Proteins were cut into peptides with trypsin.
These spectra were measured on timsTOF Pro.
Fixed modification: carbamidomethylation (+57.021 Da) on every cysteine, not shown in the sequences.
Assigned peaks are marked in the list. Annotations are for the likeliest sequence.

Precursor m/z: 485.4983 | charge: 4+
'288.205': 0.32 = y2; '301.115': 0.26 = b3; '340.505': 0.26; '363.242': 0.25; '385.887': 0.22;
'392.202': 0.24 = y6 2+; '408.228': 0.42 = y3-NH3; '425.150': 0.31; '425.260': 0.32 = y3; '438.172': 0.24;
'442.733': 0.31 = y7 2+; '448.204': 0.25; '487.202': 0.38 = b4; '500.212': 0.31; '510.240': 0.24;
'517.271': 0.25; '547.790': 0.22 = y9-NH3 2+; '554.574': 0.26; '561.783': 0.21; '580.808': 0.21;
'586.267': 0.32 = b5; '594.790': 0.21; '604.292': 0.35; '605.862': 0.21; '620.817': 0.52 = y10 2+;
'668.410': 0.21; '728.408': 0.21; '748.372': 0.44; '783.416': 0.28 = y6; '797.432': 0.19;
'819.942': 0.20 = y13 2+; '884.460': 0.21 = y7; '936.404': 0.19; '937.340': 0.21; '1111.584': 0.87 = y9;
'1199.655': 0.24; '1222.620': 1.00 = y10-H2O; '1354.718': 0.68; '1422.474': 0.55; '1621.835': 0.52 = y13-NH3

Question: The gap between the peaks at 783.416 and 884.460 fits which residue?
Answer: The gap amounts to 101.044; the matching residue is threonine (T) at residue mass 101.048.

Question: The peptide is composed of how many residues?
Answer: Length: 16 residues.

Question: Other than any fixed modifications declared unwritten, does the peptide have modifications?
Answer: None.

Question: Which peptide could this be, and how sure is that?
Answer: NGEWVLENLTDKDHIR
Posterior probability: 99%
Other candidates: none close

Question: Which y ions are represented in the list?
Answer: y2, y3, y6, y7, y9, y10 and y13.